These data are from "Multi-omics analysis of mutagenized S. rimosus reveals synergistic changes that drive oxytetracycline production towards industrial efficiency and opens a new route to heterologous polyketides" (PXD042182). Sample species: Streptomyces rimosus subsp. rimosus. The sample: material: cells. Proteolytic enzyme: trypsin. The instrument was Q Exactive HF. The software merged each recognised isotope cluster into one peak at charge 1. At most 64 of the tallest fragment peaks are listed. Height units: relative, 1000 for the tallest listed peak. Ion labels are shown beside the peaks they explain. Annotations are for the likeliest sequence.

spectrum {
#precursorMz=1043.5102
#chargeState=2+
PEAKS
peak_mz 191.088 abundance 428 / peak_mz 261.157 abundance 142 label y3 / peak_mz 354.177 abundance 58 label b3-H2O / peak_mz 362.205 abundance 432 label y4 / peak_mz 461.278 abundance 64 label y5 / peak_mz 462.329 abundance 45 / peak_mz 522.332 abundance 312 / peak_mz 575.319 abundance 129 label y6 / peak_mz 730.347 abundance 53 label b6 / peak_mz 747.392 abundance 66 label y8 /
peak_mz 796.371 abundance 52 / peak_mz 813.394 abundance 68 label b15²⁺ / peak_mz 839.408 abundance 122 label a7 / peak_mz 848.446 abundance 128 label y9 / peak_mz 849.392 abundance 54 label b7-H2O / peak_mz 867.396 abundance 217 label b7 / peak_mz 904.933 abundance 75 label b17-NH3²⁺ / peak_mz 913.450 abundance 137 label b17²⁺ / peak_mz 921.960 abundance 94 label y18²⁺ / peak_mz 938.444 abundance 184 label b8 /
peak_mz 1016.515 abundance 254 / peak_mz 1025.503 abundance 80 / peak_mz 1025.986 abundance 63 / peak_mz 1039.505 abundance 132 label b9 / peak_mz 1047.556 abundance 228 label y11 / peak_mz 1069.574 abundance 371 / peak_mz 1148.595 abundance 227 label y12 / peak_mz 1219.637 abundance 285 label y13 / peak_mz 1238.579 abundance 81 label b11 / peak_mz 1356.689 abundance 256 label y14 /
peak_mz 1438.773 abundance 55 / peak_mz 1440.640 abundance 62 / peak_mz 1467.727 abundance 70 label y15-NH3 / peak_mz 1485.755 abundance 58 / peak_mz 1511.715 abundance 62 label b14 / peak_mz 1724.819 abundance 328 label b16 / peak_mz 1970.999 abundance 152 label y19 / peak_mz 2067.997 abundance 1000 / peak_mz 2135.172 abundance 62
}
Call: DKQTEQHATAQTTANVTGGK
Chance of being right: 0.99
Precursor error: -1.4 ppm | Matched intensity: 57% | Backbone bonds with an ion: 12 of 19 | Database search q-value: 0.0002 | Protein: ScoMcrA-like SRA domain-containing protein (SRIMR7_19030, A0ABY3Z725) | Measured neutral mass: 2085.006 Da | Residues whose order the peaks leave open: Q3-Q6, A10-Q11, T13-A14, G18-K20